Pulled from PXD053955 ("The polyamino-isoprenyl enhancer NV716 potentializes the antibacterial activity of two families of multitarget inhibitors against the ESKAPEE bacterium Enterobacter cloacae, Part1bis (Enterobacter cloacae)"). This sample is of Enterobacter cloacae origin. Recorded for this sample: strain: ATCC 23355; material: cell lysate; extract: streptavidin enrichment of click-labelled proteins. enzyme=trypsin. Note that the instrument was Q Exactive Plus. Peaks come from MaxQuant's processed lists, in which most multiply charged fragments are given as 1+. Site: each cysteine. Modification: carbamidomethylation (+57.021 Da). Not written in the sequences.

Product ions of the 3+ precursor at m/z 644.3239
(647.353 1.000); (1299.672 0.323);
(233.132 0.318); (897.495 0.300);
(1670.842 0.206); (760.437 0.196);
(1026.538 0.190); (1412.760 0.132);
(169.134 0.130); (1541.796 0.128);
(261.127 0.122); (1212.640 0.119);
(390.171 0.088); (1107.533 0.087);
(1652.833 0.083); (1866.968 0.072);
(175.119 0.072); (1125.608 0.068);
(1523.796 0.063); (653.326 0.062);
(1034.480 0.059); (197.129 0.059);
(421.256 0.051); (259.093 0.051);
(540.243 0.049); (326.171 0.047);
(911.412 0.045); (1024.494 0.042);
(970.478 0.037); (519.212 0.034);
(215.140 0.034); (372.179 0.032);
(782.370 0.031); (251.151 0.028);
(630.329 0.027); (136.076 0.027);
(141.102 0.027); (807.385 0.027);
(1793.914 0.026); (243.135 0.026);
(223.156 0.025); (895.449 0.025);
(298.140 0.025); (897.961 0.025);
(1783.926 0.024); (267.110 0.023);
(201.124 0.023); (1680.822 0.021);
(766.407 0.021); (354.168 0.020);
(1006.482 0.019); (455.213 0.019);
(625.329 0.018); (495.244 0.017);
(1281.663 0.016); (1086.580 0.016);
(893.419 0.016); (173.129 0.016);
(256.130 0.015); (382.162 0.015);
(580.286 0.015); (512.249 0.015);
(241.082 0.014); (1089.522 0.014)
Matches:
1. M[Oxidation]LEEISSVEHIPEFVR (firm, 99%)
Monoisotopic mass: 1929.9506 Da
Precursor mass error: -0.4 ppm
Matched intensity: 84%
Bonds covered: 13 of 15
Precursor neutral mass: 1929.950 Da
Residues the ladder does not order: P12-E13, F14-V15
Fragment ions: {"173.129": "int. IS-CO", "175.119": "y1", "197.129": "b2-CH4SO", "201.124": "int. IS", "215.140": "int. LE-CO", "223.156": "int. HI-CO", "233.132": "a2", "241.082": "int. EE-H2O", "243.135": "int. LE", "251.151": "int. HI", "259.093": "int. EE", "261.127": "b2", "267.110": "int. EH", "326.171": "b3-CH4SO", "354.168": "int. LEE-H2O", "372.179": "int. LEE", "390.171": "b3", "421.256": "y3", "455.213": "b4-CH4SO", "519.212": "b4", "630.329": "y5-NH3", "647.353": "y5", "760.437": "y6", "897.495": "y7", "970.478": "b9-CH4SO", "1006.482": "a9", "1026.538": "y8", "1034.480": "b9", "1107.533": "b10-CH4SO", "1125.608": "y9", "1212.640": "y10", "1281.663": "y11-H2O", "1299.672": "y11", "1412.760": "y12", "1523.796": "y13-H2O", "1541.796": "y13", "1652.833": "y14-H2O", "1670.842": "y14", "1783.926": "y15"}